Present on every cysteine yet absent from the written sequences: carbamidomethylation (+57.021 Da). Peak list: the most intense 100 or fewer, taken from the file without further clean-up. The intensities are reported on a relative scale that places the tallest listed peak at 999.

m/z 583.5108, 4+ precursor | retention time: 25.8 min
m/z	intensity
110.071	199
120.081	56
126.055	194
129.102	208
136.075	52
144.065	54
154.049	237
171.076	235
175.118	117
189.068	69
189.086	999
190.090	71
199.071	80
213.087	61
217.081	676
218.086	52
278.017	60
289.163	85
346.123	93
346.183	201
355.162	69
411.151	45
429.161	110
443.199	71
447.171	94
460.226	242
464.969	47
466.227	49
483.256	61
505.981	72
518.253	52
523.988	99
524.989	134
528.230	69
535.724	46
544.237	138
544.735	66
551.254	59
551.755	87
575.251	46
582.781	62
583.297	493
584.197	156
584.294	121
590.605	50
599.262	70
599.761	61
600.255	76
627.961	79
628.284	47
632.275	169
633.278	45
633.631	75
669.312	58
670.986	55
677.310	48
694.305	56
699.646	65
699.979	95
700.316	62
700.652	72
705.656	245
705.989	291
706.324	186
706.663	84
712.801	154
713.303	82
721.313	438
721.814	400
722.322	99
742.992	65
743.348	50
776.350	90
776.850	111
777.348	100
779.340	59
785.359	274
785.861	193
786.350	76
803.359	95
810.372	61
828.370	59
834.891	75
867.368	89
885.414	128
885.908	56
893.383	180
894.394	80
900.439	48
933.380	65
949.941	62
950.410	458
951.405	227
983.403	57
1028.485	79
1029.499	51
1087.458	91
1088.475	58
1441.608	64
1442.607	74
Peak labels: y1 (175.118), y3 (289.163), y4 (346.183), y5 (460.226), y6 (575.251), y7 (632.275), y8 (779.340), y10 (893.383), y11 (950.410), y12 (1087.458), y12++ (544.237), y15 (1441.608), y15++ (721.313), y16++ (785.359), y17++ (834.891), y18++ (885.414), y18+++ (590.605), y19++ (949.941), y19+++ (633.631), y21+++ (705.656), b2 (217.081), b15++ (776.850), y5-NH3 (443.199), y11-NH3 (933.380), y12-NH3++ (535.724), y13-H2O++ (599.262), y15-NH3++ (712.801), y16-H2O++ (776.350), b2-H2O (199.071), a2 (189.086), internal-ESE (346.123), internal-PEQ (355.162), internal-SEET (447.171), internal-KPEQ (483.256), imm H (110.071), imm F (120.081), a2 isotope (190.090), b2 isotope (218.086), y12++ isotope (544.735), y13-H2O++ isotope (599.761), y7 isotope (633.278), y21+++ isotope (705.989), y21+++ 2nd isotope (706.324), y21+++ 3rd isotope (706.663), y15-NH3++ isotope (713.303), y15++ isotope (721.814), y15++ 2nd isotope (722.322), b15++ isotope (777.348), y16++ isotope (785.861), y18++ isotope (885.908), y10 isotope (894.394), y15 isotope (1442.607)
Leading candidate: SESEETVKPEQHGGGFGDNGGGR
Probability correct: 0.99
PTMs: none | Formula: C94H143N31O39 | Theoretical neutral mass: 2330.0159 Da | Precursor error: -0.8 ppm | Matched intensity: 64% | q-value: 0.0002 | Observed mass: 2330.014 Da

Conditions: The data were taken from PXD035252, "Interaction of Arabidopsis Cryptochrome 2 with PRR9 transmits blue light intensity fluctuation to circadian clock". Organism of origin: Arabidopsis thaliana. Sample details: genotype: PRR9:PRR9-GFP transgenic; material: seedlings; treatment: blue light 40 µmol m-2 s-1; time: 5 h blue light from ZT0 (ZT5); medium: MS medium with 3% sucrose; extract: GFP-Trap immunoprecipitation of PRR9-GFP, on-bead trypsin digest. The sample was digested using trypsin. Fragment spectra were generated by HCD and measured on Orbitrap Fusion Lumos.